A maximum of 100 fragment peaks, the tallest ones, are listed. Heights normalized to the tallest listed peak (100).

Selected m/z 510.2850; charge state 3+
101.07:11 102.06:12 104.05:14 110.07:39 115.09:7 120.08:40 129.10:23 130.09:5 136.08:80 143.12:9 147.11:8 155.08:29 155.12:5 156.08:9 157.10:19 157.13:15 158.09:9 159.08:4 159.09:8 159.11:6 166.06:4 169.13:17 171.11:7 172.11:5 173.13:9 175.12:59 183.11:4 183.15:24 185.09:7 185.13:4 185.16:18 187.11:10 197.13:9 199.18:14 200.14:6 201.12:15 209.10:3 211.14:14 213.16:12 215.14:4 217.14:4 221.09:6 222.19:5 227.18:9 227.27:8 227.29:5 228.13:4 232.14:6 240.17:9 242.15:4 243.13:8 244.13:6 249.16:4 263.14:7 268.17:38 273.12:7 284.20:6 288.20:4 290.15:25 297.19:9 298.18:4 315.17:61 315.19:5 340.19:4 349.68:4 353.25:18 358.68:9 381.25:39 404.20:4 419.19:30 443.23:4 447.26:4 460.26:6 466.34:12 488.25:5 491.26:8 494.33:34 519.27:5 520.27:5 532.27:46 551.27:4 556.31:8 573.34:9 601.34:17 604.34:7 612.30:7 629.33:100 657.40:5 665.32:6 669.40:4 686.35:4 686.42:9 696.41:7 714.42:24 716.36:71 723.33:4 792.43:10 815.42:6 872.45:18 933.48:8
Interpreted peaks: imm. E 102.06; internal GV-CO 129.10; imm. Y 136.08; internal GI-CO 143.12; b2 155.08; internal GV 157.10; y1-NH3 158.09; internal VS-CO 159.11; internal GI 171.11; y1 175.12; internal PL-CO 183.15; internal SP 185.09; internal VS 187.11; internal II-CO 199.18; internal PL 211.14; internal LE-CO 215.14; internal YG 221.09; internal II 227.18; a3 240.17; internal LE 243.13; internal GVS 244.13; b3 268.17; y2-NH3 273.12; internal GII 284.20; y2 290.15; internal SPL 298.18; y5++ 315.17; internal PLE 340.19; y6-H2O++ 349.68; a4 353.25; y6++ 358.68; b4 381.25; y3 419.19; internal ILYG 447.26; a5 466.34; b5 494.33; y4 532.27; y5-NH3 612.30; y5 629.33; b6 657.40; a7 686.42; b7-H2O 696.41; b7 714.42; y6 716.36; y7 815.42; y8 872.45
Sequence: PGIILYGVSPLEDR
Assignment confidence: very strong, 99%
Calculated monoisotopic mass: 1527.8297 Da; Share of listed intensity explained: 68%; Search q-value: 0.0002; Precursor neutral mass: 1527.833 Da; Residues whose order the peaks leave open: P1-G2

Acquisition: Protein digestion was performed with trypsin. Tandem mass spectra were obtained by HCD.